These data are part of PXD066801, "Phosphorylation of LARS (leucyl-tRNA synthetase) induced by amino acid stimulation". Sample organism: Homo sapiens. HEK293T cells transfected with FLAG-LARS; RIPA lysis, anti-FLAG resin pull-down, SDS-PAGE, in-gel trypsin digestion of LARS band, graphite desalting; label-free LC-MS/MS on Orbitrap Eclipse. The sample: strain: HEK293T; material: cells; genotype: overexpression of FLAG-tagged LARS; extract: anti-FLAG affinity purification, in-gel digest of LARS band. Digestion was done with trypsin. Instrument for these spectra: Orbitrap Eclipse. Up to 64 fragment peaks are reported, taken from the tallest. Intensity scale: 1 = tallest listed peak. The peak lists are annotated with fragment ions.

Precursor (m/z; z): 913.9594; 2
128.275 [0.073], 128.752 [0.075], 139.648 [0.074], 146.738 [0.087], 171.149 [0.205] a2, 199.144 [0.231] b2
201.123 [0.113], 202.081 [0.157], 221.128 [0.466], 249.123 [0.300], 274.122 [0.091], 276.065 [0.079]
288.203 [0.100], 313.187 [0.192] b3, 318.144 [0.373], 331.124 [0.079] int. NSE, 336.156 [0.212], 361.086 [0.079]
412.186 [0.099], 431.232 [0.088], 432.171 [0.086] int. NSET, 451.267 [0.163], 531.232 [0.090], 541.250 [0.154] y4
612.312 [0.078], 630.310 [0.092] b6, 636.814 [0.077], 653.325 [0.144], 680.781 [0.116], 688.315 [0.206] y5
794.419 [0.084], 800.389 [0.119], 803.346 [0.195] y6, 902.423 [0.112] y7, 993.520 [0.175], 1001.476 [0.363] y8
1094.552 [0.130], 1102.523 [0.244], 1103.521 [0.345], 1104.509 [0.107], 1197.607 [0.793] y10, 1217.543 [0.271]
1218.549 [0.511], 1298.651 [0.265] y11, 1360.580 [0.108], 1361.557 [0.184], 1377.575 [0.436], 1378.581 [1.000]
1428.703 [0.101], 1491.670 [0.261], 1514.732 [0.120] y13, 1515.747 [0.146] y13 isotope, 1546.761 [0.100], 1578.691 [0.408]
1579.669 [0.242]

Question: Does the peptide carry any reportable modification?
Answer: Nope.

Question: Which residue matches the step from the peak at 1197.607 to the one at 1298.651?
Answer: Observed difference: 101.044. Matching residue: threonine (T). Residue mass: 101.048.

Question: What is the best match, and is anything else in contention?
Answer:
#1 VVNSETPVVVDFHAQW (0.99)

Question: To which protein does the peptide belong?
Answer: Thioredoxin, mitochondrial (TXN2, Q99757), residues 74 to 89.

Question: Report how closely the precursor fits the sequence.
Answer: We calculate m/z 913.9572, so the error is +2.4 ppm.

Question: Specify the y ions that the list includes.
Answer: y4, y5, y6, y7, y8, y10, y11 and y13.